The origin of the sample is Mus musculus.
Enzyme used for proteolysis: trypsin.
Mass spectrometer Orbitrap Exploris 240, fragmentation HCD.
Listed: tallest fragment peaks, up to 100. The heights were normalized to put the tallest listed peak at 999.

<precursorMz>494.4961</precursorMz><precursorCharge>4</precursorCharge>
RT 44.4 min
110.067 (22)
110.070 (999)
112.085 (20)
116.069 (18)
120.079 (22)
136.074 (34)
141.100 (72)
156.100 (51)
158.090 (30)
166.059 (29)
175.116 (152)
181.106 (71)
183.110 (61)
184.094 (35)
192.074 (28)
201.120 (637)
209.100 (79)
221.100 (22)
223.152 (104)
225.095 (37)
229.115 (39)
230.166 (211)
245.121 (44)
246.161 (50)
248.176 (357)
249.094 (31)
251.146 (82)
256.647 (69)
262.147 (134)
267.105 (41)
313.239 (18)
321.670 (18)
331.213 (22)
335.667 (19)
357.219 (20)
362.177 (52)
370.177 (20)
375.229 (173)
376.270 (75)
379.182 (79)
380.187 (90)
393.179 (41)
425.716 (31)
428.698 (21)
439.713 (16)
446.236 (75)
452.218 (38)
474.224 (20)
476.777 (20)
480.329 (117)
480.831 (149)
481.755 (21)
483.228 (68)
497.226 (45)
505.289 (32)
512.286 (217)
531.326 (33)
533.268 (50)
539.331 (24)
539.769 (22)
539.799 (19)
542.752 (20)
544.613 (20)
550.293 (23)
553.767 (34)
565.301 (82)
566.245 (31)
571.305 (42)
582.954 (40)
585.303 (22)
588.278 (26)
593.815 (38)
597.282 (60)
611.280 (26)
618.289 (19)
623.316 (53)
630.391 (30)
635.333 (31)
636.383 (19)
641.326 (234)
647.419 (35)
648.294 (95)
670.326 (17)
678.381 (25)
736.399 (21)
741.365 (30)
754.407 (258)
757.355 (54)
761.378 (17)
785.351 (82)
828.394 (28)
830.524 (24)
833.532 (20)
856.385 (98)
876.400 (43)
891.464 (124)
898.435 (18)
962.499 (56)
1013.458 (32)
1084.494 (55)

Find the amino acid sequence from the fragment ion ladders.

From precursor m/z 494.4961 and charge 4+, the neutral mass comes to 1973.955 Da.

y series, read from the C-terminus, beginning at water plus a proton (19.018):
y1 175.116: +156.098 = R
y2 262.147: +87.031 = S
y3 375.229: +113.082 = L/I
y4 512.286: +137.057 = H
y5 641.326: +129.040 = E
y6 754.407: +113.081 = L/I
y7 891.464: +137.057 = H
y8 962.499: +71.035 = A
Spacing between the final y ion and MH+: 1012.46 = residues not identified by this step

From a start of one proton (1.007), the b ions read from the N-terminal end:
b? 761.378: +760.371 = residues not identified by this step
b? 876.400: +115.022 = D
b? 1013.458: +137.058 = H
b? 1084.494: +71.036 = A

These singly charged ions give only part of the sequence: <gap 760.371>DHAHLEHLSR. Mass does not tell L from I, so L stands for either.

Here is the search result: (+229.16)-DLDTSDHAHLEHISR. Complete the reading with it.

Gap 760.371 -> (+229.16)-DLDTS (760.381)
The peptide's calculated mass is 1973.976 Da.

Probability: 0.99
Matched peaks: y1 (175.12) | y2 (262.15) | y3 (375.23) | y4 (512.29) | y4++ (256.65) | y5 (641.33) | y6 (754.41) | y7 (891.46) | y7++ (446.24) | y8 (962.50) | y8++ (481.76) | b5 (761.38) | b6 (876.40) | b7 (1013.46) | b8 (1084.49) | b8++ (542.75) | b9++ (611.28) | y1-NH3 (158.09) | y2-NH3 (245.12) | y3-H2O (357.22) | y5-H2O (623.32) | y6-H2O (736.40) | int(HA-CO) (181.11) | int(IS-H2O) (183.11) | int(IS) (201.12) | int(HA) (209.10) | int(HL-CO) (223.15) | int(LD) (229.12) | int(EH-H2O) (249.09) | int(HL) (251.15) | int(EH) (267.11) | int(HLE-H2O) (362.18) | int(HLE) (380.19) | imm(H) (110.07) | imm(R-NH3) (112.09) | intact tag (230.17)